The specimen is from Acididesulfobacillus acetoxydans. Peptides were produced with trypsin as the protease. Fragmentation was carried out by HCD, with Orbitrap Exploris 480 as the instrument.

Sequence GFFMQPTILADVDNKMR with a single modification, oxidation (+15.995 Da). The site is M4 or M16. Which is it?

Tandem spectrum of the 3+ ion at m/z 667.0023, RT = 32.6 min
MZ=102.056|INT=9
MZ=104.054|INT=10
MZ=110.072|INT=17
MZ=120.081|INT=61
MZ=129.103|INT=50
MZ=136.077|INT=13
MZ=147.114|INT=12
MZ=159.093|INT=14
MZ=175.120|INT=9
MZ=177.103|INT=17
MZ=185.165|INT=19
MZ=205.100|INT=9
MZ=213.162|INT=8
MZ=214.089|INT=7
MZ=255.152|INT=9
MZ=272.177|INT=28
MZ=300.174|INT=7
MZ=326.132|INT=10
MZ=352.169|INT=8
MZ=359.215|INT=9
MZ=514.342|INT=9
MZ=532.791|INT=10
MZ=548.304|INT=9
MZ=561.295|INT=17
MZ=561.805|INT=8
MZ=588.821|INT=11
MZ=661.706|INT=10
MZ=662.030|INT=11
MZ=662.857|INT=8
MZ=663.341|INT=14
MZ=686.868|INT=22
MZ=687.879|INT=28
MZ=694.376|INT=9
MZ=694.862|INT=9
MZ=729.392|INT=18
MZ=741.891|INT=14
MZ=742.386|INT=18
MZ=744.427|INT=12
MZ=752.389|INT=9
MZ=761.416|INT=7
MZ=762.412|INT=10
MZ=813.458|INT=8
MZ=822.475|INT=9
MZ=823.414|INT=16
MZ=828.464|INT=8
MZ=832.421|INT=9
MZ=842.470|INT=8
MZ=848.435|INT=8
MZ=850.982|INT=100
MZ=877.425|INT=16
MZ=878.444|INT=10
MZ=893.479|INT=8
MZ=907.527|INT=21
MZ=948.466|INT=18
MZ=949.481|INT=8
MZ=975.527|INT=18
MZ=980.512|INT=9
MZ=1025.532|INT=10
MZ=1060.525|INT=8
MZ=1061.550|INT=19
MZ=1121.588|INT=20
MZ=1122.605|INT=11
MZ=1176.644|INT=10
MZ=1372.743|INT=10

The answer is M4, corresponding to GFFM(ox)QPTILADVDNKMR. Supporting ion data: y12++ at 686.868, y8+ at 948.466 and y9+ at 1061.550. Fit: M4, not M16.

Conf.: 99%
Assigned peaks:
- y1+, 175.120
- y4+, 548.304
- y5+, 663.341
- y6+, 762.412
- y7+, 877.425
- y8+, 948.466
- y9+, 1061.550
- y12+, 1372.743
- y12++, 686.868
- b2+, 205.100
- b3+, 352.169
- y13-H2O++, 741.891
- y13-NH3++, 742.386
- a2+, 177.103
- imm M, 104.054
- imm F, 120.081